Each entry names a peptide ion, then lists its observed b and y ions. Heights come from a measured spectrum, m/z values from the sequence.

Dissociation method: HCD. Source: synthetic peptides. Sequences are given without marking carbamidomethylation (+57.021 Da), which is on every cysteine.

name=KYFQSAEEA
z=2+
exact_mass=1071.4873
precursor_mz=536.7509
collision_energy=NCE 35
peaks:
219.098 [0.643] "y2"; 284.150 [0.143] "b4^2+"
292.166 [0.286] "b2"; 327.666 [0.143] "b5^2+"
348.140 [0.143] "y3"; 567.293 [0.214] "b4"
654.325 [0.357] "b5"; 725.362 [0.643] "b6"
854.404 [1.000] "b7"; 983.447 [0.214] "b8"

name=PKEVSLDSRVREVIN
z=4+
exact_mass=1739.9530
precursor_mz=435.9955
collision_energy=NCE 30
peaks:
133.061 [0.400] "y1"; 226.155 [0.330] "b2"
355.198 [0.160] "b3"; 385.208 [0.210] "b7^2+"
454.266 [0.060] "b4"; 466.256 [0.280] "b12^3+"
486.783 [0.910] "y8^2+"; 499.279 [0.770] "b13^3+"
536.974 [0.330] "b14^3+"; 541.298 [0.170] "b5"
544.296 [1.000] "y9^2+"; 600.838 [0.630] "y10^2+"
644.354 [0.450] "y11^2+"; 769.409 [0.190] "b7"

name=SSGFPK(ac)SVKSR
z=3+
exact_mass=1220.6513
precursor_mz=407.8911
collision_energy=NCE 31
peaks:
175.071 [0.080] "b2"; 175.119 [0.030] "y1"
232.093 [0.010] "b3"; 262.151 [0.030] "y2"
373.730 [0.070] "y6^2+"; 390.246 [0.040] "y3"
422.256 [1.000] "y7^2+"; 489.314 [0.040] "y4"
495.790 [0.070] "y8^2+"; 524.301 [0.040] "y9^2+"
567.817 [0.020] "y10^2+"; 576.346 [0.270] "y5"
746.452 [0.150] "y6"; 843.505 [0.350] "y7"

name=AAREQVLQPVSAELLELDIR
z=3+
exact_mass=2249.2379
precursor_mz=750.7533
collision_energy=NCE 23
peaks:
175.119 [0.090] "y1"; 288.203 [0.130] "y2"
384.722 [0.110] "b7^2+"; 403.230 [0.220] "y3"
436.266 [0.020] "y7^2+"; 448.751 [0.430] "b8^2+"
497.277 [0.220] "b9^2+"; 516.314 [0.240] "y4"
546.812 [0.240] "b10^2+"; 556.284 [0.020] "b5"
579.822 [0.020] "y10^2+"; 590.328 [0.130] "b11^2+"
625.846 [0.070] "b12^2+"; 645.357 [0.560] "y5"
655.352 [0.200] "b6"; 677.882 [0.710] "y12^2+"
690.367 [0.420] "b13^2+"; 741.912 [0.150] "y13^2+"
746.910 [0.360] "b14^2+"; 758.441 [0.640] "y6"
768.436 [0.260] "b7"; 803.452 [0.180] "b15^2+"
867.973 [0.120] "b16^2+"; 871.525 [0.260] "y7"
896.495 [1.000] "b8"; 924.515 [0.060] "b17^2+"
982.028 [0.040] "b18^2+"; 1000.567 [0.220] "y8"
1071.604 [0.150] "y9"; 1092.616 [0.100] "b10"
1158.636 [0.460] "y10"; 1179.648 [0.030] "b11"
1257.705 [0.020] "y11"; 1354.758 [0.360] "y12"
1379.728 [0.020] "b13"

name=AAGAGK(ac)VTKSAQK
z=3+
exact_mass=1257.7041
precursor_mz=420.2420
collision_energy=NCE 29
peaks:
143.081 [0.350] "b2"; 147.113 [0.180] "y1"
200.103 [0.090] "b3"; 275.171 [0.070] "y2"
299.171 [0.050] "b7^2+"; 346.208 [0.050] "y3"
433.241 [0.100] "y4"; 457.259 [0.010] "b10^2+"
466.282 [0.100] "y8^2+"; 494.793 [0.420] "y9^2+"
530.311 [0.230] "y10^2+"; 556.807 [0.010] "b12^2+"
558.822 [1.000] "y11^2+"; 561.336 [0.060] "y5"
594.341 [0.280] "y12^2+"; 662.383 [0.280] "y6"
761.452 [0.330] "y7"; 913.510 [0.030] "b10"
931.557 [0.010] "y8"; 988.579 [0.080] "y9"

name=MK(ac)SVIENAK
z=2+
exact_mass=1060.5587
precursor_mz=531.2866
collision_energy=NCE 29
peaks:
147.113 [0.040] "y1"; 218.150 [0.030] "y2"
302.153 [0.360] "b2"; 332.193 [0.080] "y3"
389.185 [0.100] "b3"; 461.235 [0.110] "y4"
465.766 [0.170] "y8^2+"; 488.254 [0.020] "b4"
574.320 [0.180] "y5"; 601.338 [0.010] "b5"
673.388 [0.150] "y6"; 760.420 [1.000] "y7"
930.525 [0.140] "y8"

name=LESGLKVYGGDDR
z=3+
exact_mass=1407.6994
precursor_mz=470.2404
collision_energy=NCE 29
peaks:
175.119 [0.170] "y1"; 243.134 [0.320] "b2"
290.146 [0.440] "y2"; 341.643 [0.010] "y6^2+"
387.187 [0.010] "b4"; 455.225 [0.170] "y8^2+"
462.194 [0.050] "y4"; 511.767 [0.030] "y9^2+"
519.216 [0.380] "y5"; 540.278 [0.070] "y10^2+"
583.794 [1.000] "y11^2+"; 648.315 [0.410] "y12^2+"
682.279 [0.680] "y6"; 727.435 [0.040] "b7"
781.348 [0.490] "y7"; 909.442 [0.100] "y8"

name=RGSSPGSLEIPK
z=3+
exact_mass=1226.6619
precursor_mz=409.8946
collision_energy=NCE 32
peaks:
147.113 [0.270] "y1"; 214.130 [0.010] "b2"
244.166 [0.980] "y2"; 301.162 [0.110] "b3"
315.154 [0.010] "b7^2+"; 357.250 [0.120] "y3"
388.194 [1.000] "b4"; 420.745 [0.050] "y8^2+"
485.247 [0.020] "b5"; 486.292 [0.140] "y4"
542.268 [0.280] "b6"; 599.376 [0.070] "y5"
629.300 [0.180] "b7"; 686.408 [0.060] "y6"
742.384 [0.020] "b8"; 743.430 [0.090] "y7"
871.427 [0.040] "b9"